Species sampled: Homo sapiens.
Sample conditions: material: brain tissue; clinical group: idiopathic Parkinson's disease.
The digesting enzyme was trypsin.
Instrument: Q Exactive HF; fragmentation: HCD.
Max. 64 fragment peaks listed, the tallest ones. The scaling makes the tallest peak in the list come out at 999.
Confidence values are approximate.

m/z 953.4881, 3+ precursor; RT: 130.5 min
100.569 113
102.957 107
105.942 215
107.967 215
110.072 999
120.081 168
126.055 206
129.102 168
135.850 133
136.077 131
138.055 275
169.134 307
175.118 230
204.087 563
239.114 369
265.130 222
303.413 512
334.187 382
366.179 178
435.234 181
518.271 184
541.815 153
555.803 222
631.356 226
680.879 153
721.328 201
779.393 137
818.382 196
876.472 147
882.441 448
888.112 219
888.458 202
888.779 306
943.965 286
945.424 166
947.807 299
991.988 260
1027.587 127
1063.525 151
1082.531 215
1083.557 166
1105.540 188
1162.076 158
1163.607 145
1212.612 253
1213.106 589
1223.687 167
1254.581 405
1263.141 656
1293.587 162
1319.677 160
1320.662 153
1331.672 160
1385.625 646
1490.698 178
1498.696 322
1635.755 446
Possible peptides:
* PVHTTILNPHIHLMGDESAC(cam)IAYIR [very strong, 99%]
Mods: carbamidomethylation on C20
Monoisotopic mass: 2857.4367 Da
Explained intensity: 57%
Bond coverage: 13 of 24
Protein match: Calcium/calmodulin-dependent protein kinase type II subunit alpha (CAMK2A, Q9UQM7)
Organism: Homo sapiens
Residues whose order the peaks leave open: P1-V2, L7-N8, P9-H10, G15-D16, E17-I24
Fragment ions:
ion	m/z
y1+	175.118
y9+	1082.531
y11+	1254.581
y12+	1385.625
y13+	1498.696
y14+	1635.755
y14++	818.382
y17++	991.988
y19++	1105.540
y20++	1162.076
y21++	1212.612
y22++	1263.141
y23++	1331.672
y23+++	888.112
b3+	334.187
b4+	435.234
b10++	555.803
b11+	1223.687
b12++	680.879
b5-H2O+	518.271
b6-H2O+	631.356
a2+	169.134
p-NH3+++	947.807
internal-HT	239.114
imm(H)	110.072
imm(Y)	136.077
y21++ isotope	1213.106